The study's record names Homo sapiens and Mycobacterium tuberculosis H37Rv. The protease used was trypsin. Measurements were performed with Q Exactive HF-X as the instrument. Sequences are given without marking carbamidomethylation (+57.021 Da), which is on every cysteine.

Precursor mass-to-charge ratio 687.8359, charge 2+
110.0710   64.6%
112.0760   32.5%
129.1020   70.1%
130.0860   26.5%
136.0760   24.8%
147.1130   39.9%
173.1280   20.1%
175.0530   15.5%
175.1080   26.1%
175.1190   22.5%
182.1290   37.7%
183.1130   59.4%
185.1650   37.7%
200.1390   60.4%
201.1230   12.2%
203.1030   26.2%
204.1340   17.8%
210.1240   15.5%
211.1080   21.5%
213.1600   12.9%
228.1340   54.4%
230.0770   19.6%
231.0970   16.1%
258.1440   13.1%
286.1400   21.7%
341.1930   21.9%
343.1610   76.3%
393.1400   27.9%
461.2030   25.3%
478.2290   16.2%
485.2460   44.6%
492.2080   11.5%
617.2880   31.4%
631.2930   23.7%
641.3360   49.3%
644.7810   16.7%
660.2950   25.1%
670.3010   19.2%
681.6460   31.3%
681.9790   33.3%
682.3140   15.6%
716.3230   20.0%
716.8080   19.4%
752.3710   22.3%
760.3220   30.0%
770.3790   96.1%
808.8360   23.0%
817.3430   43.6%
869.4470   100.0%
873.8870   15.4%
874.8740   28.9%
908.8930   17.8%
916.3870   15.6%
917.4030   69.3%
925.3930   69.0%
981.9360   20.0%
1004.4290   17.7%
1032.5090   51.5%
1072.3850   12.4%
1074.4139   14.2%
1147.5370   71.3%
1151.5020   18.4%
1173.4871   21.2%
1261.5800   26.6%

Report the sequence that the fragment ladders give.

The neutral mass of the precursor (m/z 687.8359, 2+) is 1373.657 Da.

The y series is read from the C-terminus and starts from water plus a proton (19.018):
y1 147.1130: +128.0952 = K
y2 204.1340: +57.0210 = G
y3 341.1930: +137.0590 = H
y5 485.2460: +144.0530 = maybe G + S; order not shown
y 641.3360: +156.0900 = maybe R, or G + V; order not shown
y 770.3790: +129.0430 = E
y 869.4470: +99.0680 = V
y 1032.5090: +163.0620 = Y
y 1147.5370: +115.0280 = D
y 1261.5800: +114.0430 = N
Remainder from the last y ion to MH+: 113.08 = L/I

The b series goes from the N-terminus, and its starting value is a proton (1.007):
b2 228.1340: +227.1267 = maybe A + R, or L/I + N, or Q + V; order not shown
b3 343.1610: +115.0270 = D

That gives LNDYVE[156.0900][144.0530]HGK; these steps do not settle the rest. L stands for leucine or isoleucine, which have the same mass.

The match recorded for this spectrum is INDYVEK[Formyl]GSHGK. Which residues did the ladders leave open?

K[Formyl] weighs 156.090, for the gap of 156.0900.
GS weighs 144.053, for the gap of 144.0530.
The whole peptide comes to 1373.658 Da, against 1373.657 measured.

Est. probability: 90%
Explained peaks: 147.1130 = y1 +K | 204.1340 = y2 +G | 341.1930 = y3 +H | 485.2460 = y5 +GS | 641.3360 = y6 +K[Formyl] | 770.3790 = y7 +E | 869.4470 = y8 +V | 1032.5090 = y9 +Y | 1147.5370 = y10 +D | 1261.5800 = y11 +N | 631.2930 = y11++ | 228.1340 = b2 +IN | 343.1610 = b3 +D | 129.1020 = y1-H2O | 130.0860 = y1-NH3 | 752.3710 = y7-H2O | 210.1240 = b2-H2O | 211.1080 = b2-NH3 | 716.3230 = b6-H2O | 200.1390 = a2 | 230.0770 = int ND | 258.1440 = int EK[Formyl]-CO | 286.1400 = int EK[Formyl] | 393.1400 = int NDY | 492.2080 = int NDYV | 110.0710 = Imm-H | 136.0760 = Imm-Y